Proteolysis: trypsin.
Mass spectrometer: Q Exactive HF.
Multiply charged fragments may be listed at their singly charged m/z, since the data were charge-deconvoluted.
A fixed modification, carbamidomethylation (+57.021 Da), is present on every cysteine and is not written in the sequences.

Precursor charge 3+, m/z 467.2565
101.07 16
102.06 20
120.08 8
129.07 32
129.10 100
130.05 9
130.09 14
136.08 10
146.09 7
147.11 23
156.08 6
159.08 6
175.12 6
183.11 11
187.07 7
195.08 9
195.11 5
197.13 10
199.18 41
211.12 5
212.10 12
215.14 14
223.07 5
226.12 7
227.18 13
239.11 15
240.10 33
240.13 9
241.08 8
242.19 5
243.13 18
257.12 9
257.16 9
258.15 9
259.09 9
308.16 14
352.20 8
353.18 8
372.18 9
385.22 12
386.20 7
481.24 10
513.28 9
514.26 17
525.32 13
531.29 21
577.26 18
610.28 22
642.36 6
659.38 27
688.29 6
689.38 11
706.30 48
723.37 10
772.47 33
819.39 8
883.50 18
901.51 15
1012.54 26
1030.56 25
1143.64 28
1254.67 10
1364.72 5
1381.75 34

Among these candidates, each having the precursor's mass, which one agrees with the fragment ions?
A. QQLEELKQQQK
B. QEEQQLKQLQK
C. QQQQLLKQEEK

Select A (QQLEELKQQQK).

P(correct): 99%
Explained peaks: 101.07 -> a1 | 102.06 -> imm(E) | 129.10 -> y1-H2O | 130.09 -> y1-NH3 | 147.11 -> y1 | 215.14 -> internal LE-CO | 239.11 -> b2-H2O | 240.10 -> b2-NH3 | 241.08 -> internal EE-H2O | 242.19 -> internal LK | 243.13 -> internal LE | 257.12 -> b2 | 257.16 -> y2-H2O | 258.15 -> y2-NH3 | 259.09 -> internal EE | 352.20 -> b3-H2O | 353.18 -> b3-NH3 | 372.18 -> internal LEE | 385.22 -> y3-H2O | 386.20 -> y3-NH3 | 481.24 -> b4-H2O | 513.28 -> y4-H2O | 514.26 -> y4-NH3 | 531.29 -> y4 | 610.28 -> b5-H2O | 642.36 -> y5-NH3 | 659.38 -> y5 | 723.37 -> b6-H2O | 772.47 -> y6 | 883.50 -> y7-H2O | 901.51 -> y7 | 1012.54 -> y8-H2O | 1030.56 -> y8 | 1143.64 -> y9 | 1254.67 -> y10-NH3